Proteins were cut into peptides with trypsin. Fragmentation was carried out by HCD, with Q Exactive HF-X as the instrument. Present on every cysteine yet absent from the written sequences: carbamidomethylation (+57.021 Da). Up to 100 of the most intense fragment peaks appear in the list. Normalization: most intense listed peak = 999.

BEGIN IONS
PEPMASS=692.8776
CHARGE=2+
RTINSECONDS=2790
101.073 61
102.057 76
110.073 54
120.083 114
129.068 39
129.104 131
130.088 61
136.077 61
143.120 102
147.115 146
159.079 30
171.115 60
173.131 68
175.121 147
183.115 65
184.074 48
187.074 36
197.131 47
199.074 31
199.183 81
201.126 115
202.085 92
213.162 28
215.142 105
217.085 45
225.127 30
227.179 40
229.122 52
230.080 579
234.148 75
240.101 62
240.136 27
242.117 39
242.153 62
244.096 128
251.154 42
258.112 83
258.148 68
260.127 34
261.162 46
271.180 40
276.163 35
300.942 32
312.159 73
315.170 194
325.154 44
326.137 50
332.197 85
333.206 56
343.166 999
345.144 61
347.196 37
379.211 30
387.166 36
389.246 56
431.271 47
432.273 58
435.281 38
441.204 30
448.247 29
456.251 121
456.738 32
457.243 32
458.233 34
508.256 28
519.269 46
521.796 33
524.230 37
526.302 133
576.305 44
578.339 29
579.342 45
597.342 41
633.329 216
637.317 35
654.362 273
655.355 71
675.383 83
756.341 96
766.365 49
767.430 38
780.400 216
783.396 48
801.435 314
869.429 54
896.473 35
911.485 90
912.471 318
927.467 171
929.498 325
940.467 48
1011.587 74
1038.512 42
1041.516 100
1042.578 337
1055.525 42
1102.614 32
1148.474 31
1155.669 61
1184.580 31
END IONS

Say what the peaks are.
imm Q (101.073), imm E (102.057), imm H (110.073), imm F (120.083), internal GA (129.068), y1-H2O (129.104), y1-NH3 (130.088), y1 (147.115), internal LI-CO (199.183), a2 (202.085), internal LI (227.179), internal DL (229.122), b2 (230.080), internal IQ (242.153), internal HL (251.154), y2-H2O (258.148), y2 (276.163), a3 (315.170), b3-H2O (325.154), b3-NH3 (326.137), b3 (343.166), internal GAHL (379.211), y3 (389.246), b4 (456.251), y8-NH3++ (456.738), y8-NH3++ 13C (457.243), y9++ (521.796), y4 (526.302), y10++ (578.339), y5 (597.342), y6 (654.362), y7 (801.435), y8-H2O (911.485), y8-NH3 (912.471), y8 (929.498), y9 (1042.578), y10 (1155.669)

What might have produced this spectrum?
#1 NDLIQFGAHLEK (secure)
Likely also present: LSEQFFGGADVSK (2+, m/z 692.85): b2 (201.126), y2 (234.148), y4 (448.247), b4 (458.233), y6 (576.305), y7 (633.329), y8 (780.400), y9 (927.467), y10 (1055.525), y11 (1184.580)